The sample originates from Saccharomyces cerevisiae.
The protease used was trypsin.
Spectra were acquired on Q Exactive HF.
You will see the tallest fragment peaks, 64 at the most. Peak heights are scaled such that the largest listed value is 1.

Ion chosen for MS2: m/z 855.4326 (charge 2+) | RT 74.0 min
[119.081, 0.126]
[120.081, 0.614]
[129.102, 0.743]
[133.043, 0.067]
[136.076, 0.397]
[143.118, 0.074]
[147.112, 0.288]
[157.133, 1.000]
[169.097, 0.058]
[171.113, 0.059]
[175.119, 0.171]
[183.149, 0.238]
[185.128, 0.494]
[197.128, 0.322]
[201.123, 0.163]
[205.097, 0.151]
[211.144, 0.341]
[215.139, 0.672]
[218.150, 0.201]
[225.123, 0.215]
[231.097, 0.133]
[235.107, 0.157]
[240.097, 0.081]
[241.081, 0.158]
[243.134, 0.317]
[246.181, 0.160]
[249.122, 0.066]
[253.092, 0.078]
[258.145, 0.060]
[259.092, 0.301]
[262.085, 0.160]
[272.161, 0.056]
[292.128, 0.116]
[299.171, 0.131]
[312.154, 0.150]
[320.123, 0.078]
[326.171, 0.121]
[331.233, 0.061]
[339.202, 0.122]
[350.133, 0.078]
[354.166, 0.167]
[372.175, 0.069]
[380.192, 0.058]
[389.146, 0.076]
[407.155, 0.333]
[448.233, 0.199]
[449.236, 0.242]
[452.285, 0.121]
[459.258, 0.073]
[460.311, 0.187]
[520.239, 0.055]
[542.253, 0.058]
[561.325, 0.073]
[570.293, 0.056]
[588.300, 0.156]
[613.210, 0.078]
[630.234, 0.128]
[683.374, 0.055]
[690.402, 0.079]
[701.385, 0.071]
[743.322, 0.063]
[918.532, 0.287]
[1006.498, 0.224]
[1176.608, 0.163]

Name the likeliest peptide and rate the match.
AISDFGISNDTETIVK
Certainty: 99%

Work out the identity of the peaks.
imm. F 120.081 | y1-H2O 129.102 | y1 147.112 | a2 157.133 | b2 185.128 | y2 246.181 | internal GIS 258.145 | b3 272.161 | internal DFG 320.123 | internal SDF 350.133 | internal SDFG 407.155 | y4 460.311 | y6 690.402 | y9 1006.498 | y11 1176.608

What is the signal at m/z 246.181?
The peak at m/z 246.181 is the ion y2, which here means the last 2 residues (VK), charge 1+.

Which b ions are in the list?
b2 and b3.

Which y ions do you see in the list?
y1, y2, y4, y6, y9 and y11.

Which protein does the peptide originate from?
Transcriptional modulator WTM1 (WTM1, Q12363), residues 175 to 190.